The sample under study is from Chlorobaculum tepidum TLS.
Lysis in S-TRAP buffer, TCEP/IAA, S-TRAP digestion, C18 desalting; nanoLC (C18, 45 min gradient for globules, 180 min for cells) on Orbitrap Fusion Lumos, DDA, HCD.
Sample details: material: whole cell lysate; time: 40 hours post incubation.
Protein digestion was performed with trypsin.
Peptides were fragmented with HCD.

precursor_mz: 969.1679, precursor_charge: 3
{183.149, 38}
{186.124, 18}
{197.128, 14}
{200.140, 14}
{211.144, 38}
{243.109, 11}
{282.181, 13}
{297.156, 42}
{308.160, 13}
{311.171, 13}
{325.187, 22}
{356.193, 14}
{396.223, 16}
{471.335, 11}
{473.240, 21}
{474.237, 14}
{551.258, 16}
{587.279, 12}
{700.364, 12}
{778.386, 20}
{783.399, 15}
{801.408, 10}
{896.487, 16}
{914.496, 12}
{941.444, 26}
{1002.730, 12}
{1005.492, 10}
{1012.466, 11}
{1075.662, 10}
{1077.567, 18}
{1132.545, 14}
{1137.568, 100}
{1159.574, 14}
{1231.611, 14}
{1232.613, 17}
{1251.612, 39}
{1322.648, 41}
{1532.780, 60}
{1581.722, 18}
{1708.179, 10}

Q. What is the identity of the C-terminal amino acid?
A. That is arginine (R).

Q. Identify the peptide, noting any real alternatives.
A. NPIFDLTLYPAQPLANPVYNINFDR, 99%

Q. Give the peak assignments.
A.
ion	m/z
y9	1137.568
y13	1532.780
internal-PAQ	297.156
y11	1322.648
y10	1251.612
internal-PI	211.144
internal-PI-28	183.149
y7	941.444
b3	325.187
internal-PIFD	473.240
y6	778.386
b9	1077.567
y4	551.258
internal-PLAN	396.223
b8-18	896.487
b7-18	783.399
internal-PV	197.128
internal-NPVY	474.237
b3-17	308.160
internal-NPV	311.171
internal-PLA	282.181
b5	587.279
b6	700.364
b8	914.496
b7	801.408